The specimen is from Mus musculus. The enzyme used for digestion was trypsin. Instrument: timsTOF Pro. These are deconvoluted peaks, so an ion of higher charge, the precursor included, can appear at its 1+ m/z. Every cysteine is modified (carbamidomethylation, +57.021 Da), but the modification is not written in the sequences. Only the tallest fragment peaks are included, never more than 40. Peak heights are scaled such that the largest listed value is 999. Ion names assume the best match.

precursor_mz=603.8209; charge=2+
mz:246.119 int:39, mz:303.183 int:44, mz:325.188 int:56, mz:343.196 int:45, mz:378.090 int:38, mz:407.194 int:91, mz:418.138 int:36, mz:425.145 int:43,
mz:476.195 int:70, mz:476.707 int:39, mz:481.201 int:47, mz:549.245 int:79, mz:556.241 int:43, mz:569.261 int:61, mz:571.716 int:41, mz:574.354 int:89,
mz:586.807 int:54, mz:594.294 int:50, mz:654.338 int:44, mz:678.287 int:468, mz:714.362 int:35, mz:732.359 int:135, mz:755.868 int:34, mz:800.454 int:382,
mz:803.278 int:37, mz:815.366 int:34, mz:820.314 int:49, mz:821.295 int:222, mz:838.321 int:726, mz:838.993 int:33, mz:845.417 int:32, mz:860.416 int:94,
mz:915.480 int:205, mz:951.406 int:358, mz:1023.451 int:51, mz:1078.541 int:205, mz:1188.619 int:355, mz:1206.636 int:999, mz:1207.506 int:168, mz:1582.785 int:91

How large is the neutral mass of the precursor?
Applying (m/z − 1.00728) × 2 yields 1205.627 Da.

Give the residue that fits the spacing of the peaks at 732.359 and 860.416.
With a residue mass of 128.059, glutamine (Q) matches the gap of 128.057.

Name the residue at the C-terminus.
Lysine (K).

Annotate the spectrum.
343.196 [y6-H2O++], 407.194 [b3], 574.354 [y5], 732.359 [b6], 800.454 [y7], 860.416 [b7], 915.480 [y8], 1078.541 [y9], 1206.636 [precursor]

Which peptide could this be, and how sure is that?
KYDPEVQLSK
Conf.: 0.99

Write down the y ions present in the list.
y5, y7, y8 and y9.

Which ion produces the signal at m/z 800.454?
Identity of m/z 800.454: y7 - the last 7 residues (PEVQLSK), charge 1+.